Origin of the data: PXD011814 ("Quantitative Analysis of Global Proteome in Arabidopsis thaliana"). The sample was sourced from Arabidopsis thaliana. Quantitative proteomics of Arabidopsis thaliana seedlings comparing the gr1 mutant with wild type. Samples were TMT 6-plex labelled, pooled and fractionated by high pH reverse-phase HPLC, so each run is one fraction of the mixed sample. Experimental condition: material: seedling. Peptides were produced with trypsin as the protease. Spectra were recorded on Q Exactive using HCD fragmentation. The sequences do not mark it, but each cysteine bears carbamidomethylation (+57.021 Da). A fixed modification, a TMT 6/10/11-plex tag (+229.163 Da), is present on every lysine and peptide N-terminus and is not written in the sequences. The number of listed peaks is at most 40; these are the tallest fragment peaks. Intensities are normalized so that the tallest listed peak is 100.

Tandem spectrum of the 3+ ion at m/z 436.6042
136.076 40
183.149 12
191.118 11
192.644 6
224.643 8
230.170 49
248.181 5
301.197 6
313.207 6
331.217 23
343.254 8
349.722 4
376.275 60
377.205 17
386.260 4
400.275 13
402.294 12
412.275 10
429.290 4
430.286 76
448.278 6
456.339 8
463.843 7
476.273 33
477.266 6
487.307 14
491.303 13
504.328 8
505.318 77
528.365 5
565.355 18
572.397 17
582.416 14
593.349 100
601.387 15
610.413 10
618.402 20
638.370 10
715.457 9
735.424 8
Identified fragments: 376.275 (y1), 505.318 (y2), 618.402 (y3), 715.457 (y4), 331.217 (b1), 430.286 (b2), 593.349 (b3), 487.307 (y2-H2O), 412.275 (b2-H2O), 402.294 (a2), 565.355 (a3), 136.076 (immonium Y), 230.170 (cleaved tag)
Peptide candidates:
#1 TVYPLEK: 0.50
#2 TVYPIEK: 0.50
The I/L forms fit the peaks equally well.